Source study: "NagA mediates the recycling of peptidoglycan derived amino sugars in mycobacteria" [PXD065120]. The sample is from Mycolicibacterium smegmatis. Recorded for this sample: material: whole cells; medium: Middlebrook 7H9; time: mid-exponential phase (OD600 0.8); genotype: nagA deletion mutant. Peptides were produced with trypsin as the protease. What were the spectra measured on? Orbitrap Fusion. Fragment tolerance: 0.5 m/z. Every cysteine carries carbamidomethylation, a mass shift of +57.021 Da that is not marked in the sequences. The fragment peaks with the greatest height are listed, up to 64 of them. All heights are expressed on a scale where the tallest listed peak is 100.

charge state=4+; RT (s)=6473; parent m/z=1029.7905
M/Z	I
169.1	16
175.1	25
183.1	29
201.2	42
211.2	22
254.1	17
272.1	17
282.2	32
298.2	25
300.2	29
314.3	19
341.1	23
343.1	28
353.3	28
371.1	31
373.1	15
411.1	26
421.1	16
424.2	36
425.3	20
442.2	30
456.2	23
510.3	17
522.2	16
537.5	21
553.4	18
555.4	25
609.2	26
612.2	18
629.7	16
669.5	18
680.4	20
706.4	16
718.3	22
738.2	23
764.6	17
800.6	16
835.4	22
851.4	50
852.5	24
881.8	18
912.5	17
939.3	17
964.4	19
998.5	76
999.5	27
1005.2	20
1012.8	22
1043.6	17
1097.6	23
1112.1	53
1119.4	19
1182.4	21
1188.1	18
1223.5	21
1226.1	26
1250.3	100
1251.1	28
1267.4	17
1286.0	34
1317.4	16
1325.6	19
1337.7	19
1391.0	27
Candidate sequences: {"EAVAALGGDPNKVNPLAPAELVIDHSVILDVFGNASAFER": "confident, 99%"}
Calculated mass: 4115.1328 Da; Error: +0.0 ppm; Source protein: Aconitate hydratase A (acnA, A0QX20); Residues: 108-147; Neutral mass: 4115.133 Da
Peak assignments: y1+ 175.1; b2-H2O+ 183.1; b2+ 201.2; a3+ 272.1; b3-H2O+ 282.2; b3+ 300.2; b4+ 371.1; b5-H2O+ 424.2; b5+ 442.2; y4+ 522.2; b6+ 555.4; y5+ 609.2; b8+ 669.5; y6+ 680.4; y8+ 851.4; y8+ iso1 852.5; y9+ 998.5; y9+ iso1 999.5; y10+ 1097.6; y34+++ 1188.1; y23++ 1250.3; y24++ 1286.0; y12+ 1325.6; y26++ 1391.0